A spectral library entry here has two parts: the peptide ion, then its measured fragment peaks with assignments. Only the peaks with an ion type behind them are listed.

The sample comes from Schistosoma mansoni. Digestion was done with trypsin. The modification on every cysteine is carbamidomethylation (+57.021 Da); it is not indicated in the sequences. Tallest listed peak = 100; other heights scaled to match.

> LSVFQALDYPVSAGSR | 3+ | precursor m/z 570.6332
pico m/z 120.08, int. 34 (F immonium)
pico m/z 136.08, int. 89 (Y immonium)
pico m/z 169.13, int. 26 (internal PV-CO)
pico m/z 173.13, int. 10 (a2)
pico m/z 175.12, int. 19 (y1)
pico m/z 197.13, int. 8 (internal PV)
pico m/z 201.12, int. 12 (b2)
pico m/z 276.13, int. 14 (internal FQ)
pico m/z 282.18, int. 9 (b3-H2O)
pico m/z 302.15, int. 6 (y3-NH3)
pico m/z 319.17, int. 6 (y3)
pico m/z 347.17, int. 6 (internal FQA)
pico m/z 390.21, int. 13 (y4)
pico m/z 477.24, int. 93 (y5)
pico m/z 576.31, int. 44 (y6)
pico m/z 628.35, int. 5 (b6-H2O)
pico m/z 673.36, int. 100 (y7)
pico m/z 836.42, int. 7 (y8)
pico m/z 874.47, int. 6 (b8)
pico m/z 951.45, int. 8 (y9)
Est. probability: 99%

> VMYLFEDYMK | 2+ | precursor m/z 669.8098
pico m/z 102.06, int. 10 (E immonium)
pico m/z 104.05, int. 14 (M immonium)
pico m/z 120.08, int. 63 (F immonium)
pico m/z 129.10, int. 34 (y1-H2O)
pico m/z 130.09, int. 23 (y1-NH3)
pico m/z 136.08, int. 100 (Y immonium)
pico m/z 147.11, int. 25 (y1)
pico m/z 203.12, int. 57 (a2)
pico m/z 231.12, int. 27 (b2)
pico m/z 249.16, int. 26 (internal YL-CO)
pico m/z 277.16, int. 13 (internal YL)
pico m/z 392.15, int. 16 (internal FED)
pico m/z 441.22, int. 12 (y3)
pico m/z 556.24, int. 9 (y4)
pico m/z 685.28, int. 12 (y5)
pico m/z 832.35, int. 52 (y6)
pico m/z 945.44, int. 9 (y7)
pico m/z 1108.50, int. 12 (y8)
Est. probability: 99%

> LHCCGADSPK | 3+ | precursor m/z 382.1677
pico m/z 84.08, int. 59 (K-NH3 immonium)
pico m/z 86.10, int. 51 (L/I immonium)
pico m/z 88.04, int. 9 (D immonium)
pico m/z 110.07, int. 36 (H immonium)
pico m/z 129.10, int. 43 (y1-H2O)
pico m/z 130.09, int. 11 (y1-NH3)
pico m/z 133.04, int. 20 (C(cam) immonium)
pico m/z 147.11, int. 32 (y1)
pico m/z 223.16, int. 9 (a2)
pico m/z 226.16, int. 13 (y2-H2O)
pico m/z 244.17, int. 100 (y2)
pico m/z 251.15, int. 62 (b2)
pico m/z 331.20, int. 48 (y3)
pico m/z 378.09, int. 10 (internal CCG)
pico m/z 411.18, int. 18 (b3)
pico m/z 428.21, int. 19 (y4-H2O)
pico m/z 446.23, int. 41 (y4)
pico m/z 517.26, int. 25 (y5)
pico m/z 574.28, int. 18 (y6)
pico m/z 628.24, int. 31 (b5)
Est. probability: 99%

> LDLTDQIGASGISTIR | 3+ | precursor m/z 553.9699
pico m/z 129.07, int. 6 (internal GA)
pico m/z 175.12, int. 19 (y1)
pico m/z 187.14, int. 5 (internal LT-CO)
pico m/z 197.13, int. 5 (internal LT-H2O)
pico m/z 201.12, int. 22 (a2)
pico m/z 215.14, int. 9 (internal LT)
pico m/z 217.08, int. 6 (internal TD)
pico m/z 229.12, int. 15 (b2)
pico m/z 244.09, int. 11 (internal DQ)
pico m/z 288.20, int. 5 (y2)
pico m/z 312.16, int. 6 (internal DLT-H2O)
pico m/z 330.17, int. 5 (internal DLT)
pico m/z 342.20, int. 5 (b3)
pico m/z 345.14, int. 12 (internal TDQ)
pico m/z 389.25, int. 11 (y3)
pico m/z 443.25, int. 5 (b4)
pico m/z 476.28, int. 76 (y4)
pico m/z 558.28, int. 6 (b5)
pico m/z 589.37, int. 19 (y5)
pico m/z 646.39, int. 59 (y6)
pico m/z 668.32, int. 12 (b6-H2O)
pico m/z 686.33, int. 22 (b6)
pico m/z 733.42, int. 64 (y7)
pico m/z 804.46, int. 22 (y8)
pico m/z 843.47, int. 20 (y9-H2O)
pico m/z 861.48, int. 100 (y9)
pico m/z 974.56, int. 15 (y10)
Est. probability: 99%